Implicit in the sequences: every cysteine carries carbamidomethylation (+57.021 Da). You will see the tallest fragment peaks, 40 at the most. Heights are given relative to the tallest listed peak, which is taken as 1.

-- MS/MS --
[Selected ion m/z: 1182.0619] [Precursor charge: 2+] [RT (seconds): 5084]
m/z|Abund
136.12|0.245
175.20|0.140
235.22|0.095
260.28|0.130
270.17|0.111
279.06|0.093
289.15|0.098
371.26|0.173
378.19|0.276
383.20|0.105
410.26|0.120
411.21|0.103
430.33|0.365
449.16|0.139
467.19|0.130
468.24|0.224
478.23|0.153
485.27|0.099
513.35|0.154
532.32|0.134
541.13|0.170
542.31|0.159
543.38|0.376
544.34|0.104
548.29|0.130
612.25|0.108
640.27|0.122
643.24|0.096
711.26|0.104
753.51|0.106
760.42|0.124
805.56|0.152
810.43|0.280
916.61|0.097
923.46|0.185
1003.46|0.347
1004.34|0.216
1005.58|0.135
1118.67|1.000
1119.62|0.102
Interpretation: DGPSAGIAM[Oxidation]CTALVSCLTGNPVR
Estimated confidence: 0.90
Other possibilities: nothing close
PTMs: oxidation on M9
Molecular formula: C96H163N29O34S3
Mass error: +0.6 ppm
Cleavages seen: 6 of 22
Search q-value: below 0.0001
Neutral mass: 2362.109 Da
Order not shown by the fragments: D1-P3, S4-V14, C16-L17, T18-N20, P21-V22
Labelled peaks: y1 +R = 175.20; y3 +PV = 371.26; y6 +TGN = 643.24; y8 +CL = 916.61; y9 +S = 1003.46; b3 +DGP = 270.17; b5-H2O = 410.26; b6-H2O or y4-H2O = 467.19; y4 or b6 = 485.27; y9 isotope = 1004.34

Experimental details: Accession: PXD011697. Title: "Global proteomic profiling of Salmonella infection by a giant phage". The specimen is from Salmonella phage SPN3US. Sample details: material: cells; medium: M9CA medium with glucose. Digested with trypsin. The mass spectrometer was Orbitrap Fusion Lumos. Low-resolution MS/MS; allow 0.5 m/z on fragment masses.